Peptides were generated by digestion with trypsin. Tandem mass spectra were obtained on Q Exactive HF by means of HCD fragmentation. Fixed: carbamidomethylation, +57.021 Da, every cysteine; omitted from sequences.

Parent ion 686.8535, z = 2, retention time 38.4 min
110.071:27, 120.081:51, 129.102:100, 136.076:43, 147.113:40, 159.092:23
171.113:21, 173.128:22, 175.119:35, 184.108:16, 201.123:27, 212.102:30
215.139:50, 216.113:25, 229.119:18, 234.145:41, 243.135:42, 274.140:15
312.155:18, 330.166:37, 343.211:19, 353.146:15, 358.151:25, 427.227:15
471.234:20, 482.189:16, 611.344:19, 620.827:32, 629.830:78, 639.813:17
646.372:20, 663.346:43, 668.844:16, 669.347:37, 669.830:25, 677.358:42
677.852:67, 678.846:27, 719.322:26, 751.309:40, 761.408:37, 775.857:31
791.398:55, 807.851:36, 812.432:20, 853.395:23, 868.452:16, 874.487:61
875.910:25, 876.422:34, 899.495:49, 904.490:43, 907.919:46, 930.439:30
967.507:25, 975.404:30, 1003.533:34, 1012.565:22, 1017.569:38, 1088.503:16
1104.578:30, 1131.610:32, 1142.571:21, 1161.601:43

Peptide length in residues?
13 residues long.

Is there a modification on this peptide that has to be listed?
No, nothing to report.

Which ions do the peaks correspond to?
[(129.102, "y1-H2O"), (147.113, "y1"), (184.108, "a2"), (212.102, "b2"), (234.145, "y2"), (353.146, "b4-NH3"), (482.189, "b5-NH3"), (620.827, "y12-H2O^2"), (629.830, "y12^2"), (646.372, "y6"), (677.852, "p-H2O^2"), (761.408, "y7"), (874.487, "y8"), (1003.533, "y9"), (1104.578, "y10"), (1161.601, "y11")]

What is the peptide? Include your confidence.
NPGTELDLDAISK (0.99)

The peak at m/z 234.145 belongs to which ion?
m/z 234.145: y2, the last 2 residues (SK), charge 1+.

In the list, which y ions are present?
y1, y2, y6, y7, y8, y9, y10, y11 and y12.

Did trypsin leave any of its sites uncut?
It has none.